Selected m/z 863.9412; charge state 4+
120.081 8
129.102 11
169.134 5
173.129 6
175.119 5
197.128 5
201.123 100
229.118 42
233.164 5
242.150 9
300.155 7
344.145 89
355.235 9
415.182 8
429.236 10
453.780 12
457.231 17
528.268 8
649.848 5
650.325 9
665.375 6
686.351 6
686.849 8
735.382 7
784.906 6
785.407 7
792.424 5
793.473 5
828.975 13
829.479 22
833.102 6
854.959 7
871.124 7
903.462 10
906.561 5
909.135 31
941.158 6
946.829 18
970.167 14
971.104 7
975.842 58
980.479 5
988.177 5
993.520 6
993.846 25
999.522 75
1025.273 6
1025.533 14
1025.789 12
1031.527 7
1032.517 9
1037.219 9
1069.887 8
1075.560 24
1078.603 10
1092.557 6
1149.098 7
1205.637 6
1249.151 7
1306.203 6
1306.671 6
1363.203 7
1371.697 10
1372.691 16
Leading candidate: DIDIASLNNSLIERGMQLGNGYGDLKNKTFR 90%
Modified residues: none; Formula: C148H242N44O49S; Bonds covered: 18 of 30; Source protein: Alanine--glyoxylate transaminase (Amuc_0703, B2UQ05); Stretches of unproven order: D1-I2, E13-L18, G19-N20, G21-Y22, G23-D24, N27-F30
Assignments:
201.123 → a2+
344.145 → b3+
999.522 → y27+++
975.842 → y26+++
229.118 → b2+
909.135 → y24+++
1075.560 → y29+++
946.829 → y25+++
457.231 → b4+
453.780 → y7++
429.236 → a4+
1078.603 → y9+
1037.219 → y28+++
242.150 → QL internal
120.081 → imm(F)
528.268 → b5+
300.155 → DIA internal
735.382 → y13++
1363.203 → y24++
1149.098 → y20++
871.124 → y23+++
1249.151 → y22++
665.375 → y5+
1205.637 → y21++
1092.557 → y19++
833.102 → y22+++
649.848 → y11++
906.561 → y7+
175.119 → y1+
793.473 → y6+

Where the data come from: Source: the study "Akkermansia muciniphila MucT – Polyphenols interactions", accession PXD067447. organism=Akkermansia muciniphila ATCC BAA-835. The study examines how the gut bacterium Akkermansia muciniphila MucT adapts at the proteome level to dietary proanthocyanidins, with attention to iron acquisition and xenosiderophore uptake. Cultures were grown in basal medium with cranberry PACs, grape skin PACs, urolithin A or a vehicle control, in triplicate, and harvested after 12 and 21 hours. Conditions of this sample: strain: MucT (ATCC BAA-835); material: cells; medium: basal medium; treatment: vehicle control; time: 21 h. The digest was prepared with trypsin. These are HCD spectra acquired on Orbitrap Exploris 480.